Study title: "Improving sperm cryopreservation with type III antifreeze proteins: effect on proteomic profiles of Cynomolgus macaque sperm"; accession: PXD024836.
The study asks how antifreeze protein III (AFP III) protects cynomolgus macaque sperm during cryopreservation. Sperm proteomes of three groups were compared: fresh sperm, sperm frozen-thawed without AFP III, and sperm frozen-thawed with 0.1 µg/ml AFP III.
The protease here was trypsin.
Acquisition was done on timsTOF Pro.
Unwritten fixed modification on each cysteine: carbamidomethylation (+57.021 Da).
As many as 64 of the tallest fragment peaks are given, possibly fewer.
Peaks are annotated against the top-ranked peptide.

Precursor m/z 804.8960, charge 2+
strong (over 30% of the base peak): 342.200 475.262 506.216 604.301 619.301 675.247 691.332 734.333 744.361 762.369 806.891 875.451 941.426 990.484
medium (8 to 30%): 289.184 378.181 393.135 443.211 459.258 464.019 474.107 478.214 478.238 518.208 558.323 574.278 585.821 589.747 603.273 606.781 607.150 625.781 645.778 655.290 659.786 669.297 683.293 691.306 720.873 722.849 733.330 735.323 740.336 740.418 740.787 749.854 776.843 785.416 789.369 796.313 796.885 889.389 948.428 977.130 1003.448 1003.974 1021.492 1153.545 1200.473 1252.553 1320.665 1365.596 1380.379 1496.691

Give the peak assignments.
990.48 -> y(9), 762.37 -> y(7), 875.45 -> y(8), 691.33 -> y(6), 506.22 -> int. LDNY, 475.26 -> y(4), 604.30 -> y(5), 342.20 -> b(3), 734.33 -> b(6), 744.36 -> y(7)-H2O, 619.30 -> b(5), 1153.55 -> y(10), 683.29 -> y(12)-NH3++, 289.18 -> y(3), 625.78 -> y(11)-NH3++, 393.14 -> int. DNY, 1365.60 -> y(12)-NH3

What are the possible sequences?
  ILDNYDLASEWAAK (0.99)

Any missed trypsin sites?
No site was missed.